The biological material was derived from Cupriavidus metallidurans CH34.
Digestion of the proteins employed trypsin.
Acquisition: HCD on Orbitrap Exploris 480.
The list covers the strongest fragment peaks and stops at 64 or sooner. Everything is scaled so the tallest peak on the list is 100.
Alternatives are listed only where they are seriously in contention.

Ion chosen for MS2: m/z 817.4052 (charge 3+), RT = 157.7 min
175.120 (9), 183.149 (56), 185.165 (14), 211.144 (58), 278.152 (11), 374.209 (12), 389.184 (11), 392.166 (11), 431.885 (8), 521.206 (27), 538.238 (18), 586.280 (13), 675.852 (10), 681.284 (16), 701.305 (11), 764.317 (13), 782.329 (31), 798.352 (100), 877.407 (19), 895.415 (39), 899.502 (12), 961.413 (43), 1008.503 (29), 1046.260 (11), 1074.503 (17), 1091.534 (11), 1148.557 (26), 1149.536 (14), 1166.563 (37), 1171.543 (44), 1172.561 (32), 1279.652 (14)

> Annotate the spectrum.
798.352,y6
211.144,LP internal
183.149,LP-CO internal
1171.543,y9
961.413,y7
895.415,b8
1166.563,b11
782.329,b7
1008.503,b9
521.206,y4-NH3
1148.557,b11-H2O
877.407,b8-H2O
538.238,y4
1074.503,y8
681.284,b6
1279.652,b12
586.280,y9²⁺
764.317,b7-H2O
374.209,PLY internal
1091.534,b10-H2O
701.305,y5
278.152,y2
392.166,PYM internal
389.184,y3-H2O

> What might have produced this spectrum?
DADELHTLLTGLPLYPYMEMK
Conf.: 99%

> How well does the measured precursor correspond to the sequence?
The expected m/z is 817.4043, making the error +1.2 ppm.